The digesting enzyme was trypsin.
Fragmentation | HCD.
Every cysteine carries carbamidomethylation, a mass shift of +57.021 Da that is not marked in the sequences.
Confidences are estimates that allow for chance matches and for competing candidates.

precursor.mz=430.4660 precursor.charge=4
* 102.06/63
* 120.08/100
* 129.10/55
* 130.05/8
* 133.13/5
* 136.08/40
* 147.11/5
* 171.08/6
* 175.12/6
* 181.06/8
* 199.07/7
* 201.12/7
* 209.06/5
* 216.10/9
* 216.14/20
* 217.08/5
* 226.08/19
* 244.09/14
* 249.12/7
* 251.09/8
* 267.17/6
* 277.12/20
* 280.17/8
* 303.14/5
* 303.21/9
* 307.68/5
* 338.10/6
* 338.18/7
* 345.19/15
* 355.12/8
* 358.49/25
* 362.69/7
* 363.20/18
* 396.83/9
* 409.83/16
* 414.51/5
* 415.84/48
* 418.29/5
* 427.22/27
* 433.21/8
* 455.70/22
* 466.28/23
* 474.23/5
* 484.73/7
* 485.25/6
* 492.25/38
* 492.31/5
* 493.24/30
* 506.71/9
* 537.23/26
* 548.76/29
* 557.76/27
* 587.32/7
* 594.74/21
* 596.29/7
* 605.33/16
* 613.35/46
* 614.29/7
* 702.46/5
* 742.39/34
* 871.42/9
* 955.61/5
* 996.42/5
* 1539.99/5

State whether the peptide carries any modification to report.
Modifications to report: none.

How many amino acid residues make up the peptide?
13 residues long.

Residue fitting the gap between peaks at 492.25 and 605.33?
The residue mass of leucine or isoleucine (L/I) is 113.08, which matches the gap of 113.08.

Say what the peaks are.
  147.11 y1
  303.21 y2
  466.28 y3
  613.35 y4
  742.39 y5
  871.42 y6
  493.24 y7++
  557.76 y8++
  216.14 b2
  363.20 b3
  492.25 b4
  605.33 b5
  129.10 y1-H2O
  362.69 y5-H2O++
  427.22 y6-H2O++
  484.73 y7-NH3++
  548.76 y8-H2O++
  345.19 b3-H2O
  474.23 b4-H2O
  587.32 b5-H2O
  216.10 int. EN-CO
  226.08 int. EN-H2O
  244.09 int. EN
  249.12 int. FE-CO
  277.12 int. FE
  102.06 Imm-E
  120.08 Imm-F
  136.08 Imm-Y

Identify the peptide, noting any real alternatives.
* SKFELENEEFYRK, 0.99

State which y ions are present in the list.
y1, y2, y3, y4, y5, y6, y7 and y8.

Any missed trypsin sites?
The missed-cleavage count is 2, with no cut after K2 and R12.

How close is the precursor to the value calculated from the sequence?
Referenced to the computed m/z of 430.4651, the error is +2.2 ppm.

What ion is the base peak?
It is Imm-F at m/z 120.08: the immonium ion of phenylalanine.